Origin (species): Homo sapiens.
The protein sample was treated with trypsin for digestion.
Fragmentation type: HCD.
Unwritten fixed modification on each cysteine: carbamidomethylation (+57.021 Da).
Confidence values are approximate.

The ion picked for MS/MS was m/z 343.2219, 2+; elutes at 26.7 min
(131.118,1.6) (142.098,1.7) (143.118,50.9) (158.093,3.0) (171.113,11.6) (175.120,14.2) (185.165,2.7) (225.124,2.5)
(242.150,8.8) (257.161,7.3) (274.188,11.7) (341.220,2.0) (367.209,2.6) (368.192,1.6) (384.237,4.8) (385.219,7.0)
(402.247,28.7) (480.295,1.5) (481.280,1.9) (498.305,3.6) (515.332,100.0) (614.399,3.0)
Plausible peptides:
* AVIQVR | very strong
Formula: C30H56N10O8
Theoretical neutral mass: 684.4283 Da
Intensity explained: 94%
Cleavages seen: 5 of 5
Order not fixed by the main ion series: none
Interpreted peaks: y1 = 175.120, y2 = 274.188, y3 = 402.247, y4 = 515.332, y5 = 614.399, b2 = 171.113, y1-NH3 = 158.093, y2-NH3 = 257.161, y3-H2O = 384.237, y3-NH3 = 385.219, y4-NH3 = 498.305, a2 = 143.118, internal IQ = 242.150, internal VIQ = 341.220